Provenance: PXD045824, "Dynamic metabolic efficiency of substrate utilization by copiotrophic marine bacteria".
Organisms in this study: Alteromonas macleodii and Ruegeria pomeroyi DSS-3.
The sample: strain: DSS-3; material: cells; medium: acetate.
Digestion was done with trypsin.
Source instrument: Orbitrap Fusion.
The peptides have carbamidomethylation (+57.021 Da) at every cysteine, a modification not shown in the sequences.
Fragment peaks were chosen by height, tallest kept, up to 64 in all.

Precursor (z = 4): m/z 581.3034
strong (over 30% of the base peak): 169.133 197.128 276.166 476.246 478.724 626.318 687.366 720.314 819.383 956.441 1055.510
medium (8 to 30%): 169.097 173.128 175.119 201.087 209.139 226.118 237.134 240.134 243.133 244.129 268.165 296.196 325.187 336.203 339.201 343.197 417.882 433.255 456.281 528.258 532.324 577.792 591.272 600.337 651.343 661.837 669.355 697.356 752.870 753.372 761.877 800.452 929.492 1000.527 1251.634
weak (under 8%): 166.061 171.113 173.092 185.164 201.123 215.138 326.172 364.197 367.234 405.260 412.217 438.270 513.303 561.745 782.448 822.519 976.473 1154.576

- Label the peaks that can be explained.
  - 169.097: internal-AP
- 169.133: internal-PV-28
- 171.113: internal-IG
- 173.092: internal-EA-28
- 173.128: internal-SL-28
- 175.119: y_1
- 197.128: internal-PV
- 201.087: internal-EA
- 201.123: internal-SL
- 209.139: internal-VH-28
- 215.138: internal-LE-28
- 226.118: b_2-18
- 237.134: internal-VH
- 240.134: internal-AAP
- 243.133: internal-LE
- 244.129: b_2
- 268.165: internal-APV
- 276.166: y_2
- 296.196: internal-PVV
- 325.187: b_3-18
- 326.172: b_3-17
- 336.203: internal-VVH
- 339.201: internal-AAPV
- 343.197: b_3
- 367.234: internal-APVV
- 417.882: y_11(3+)
- 433.255: internal-PVVH
- 438.270: b_4-18
- 456.281: b_4
- 476.246: y_4
- 478.724: y_8(2+)
- 513.303: b_5
- 528.258: y_9(2+)
- 532.324: internal-PVVHV
- 577.792: y_10(2+)
- 591.272: y_5
- 600.337: b_6
- 626.318: y_11(2+)
- 661.837: y_12(2+)
- 669.355: b_7-18
- 687.366: b_7
- 697.356: y_13(2+)
- 720.314: y_6
- 752.870: y_14-18(2+)
- 753.372: y_14-18(2+) 13C
- 761.877: y_14(2+)
- 800.452: b_8
- 819.383: y_7
- 929.492: b_9
- 956.441: y_8
- 1000.527: b_10
- 1055.510: y_9
- 1154.576: y_10
- 1251.634: y_11

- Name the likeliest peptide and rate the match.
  {"DKVIGSSLEAAPVVHVEDAETR": "99%"}

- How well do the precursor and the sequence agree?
  By calculation the m/z is 581.3039, which means an error of -0.8 ppm.

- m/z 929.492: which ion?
  It is b_9 at m/z 929.492: the first 9 residues (DKVIGSSLE), charge 1+.

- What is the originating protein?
  Isoleucine--tRNA ligase (ileS, Q5LNR7, Ruegeria pomeroyi), residues 873 to 894.

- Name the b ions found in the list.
  b2, b3, b4, b5, b6, b7, b8, b9 and b10.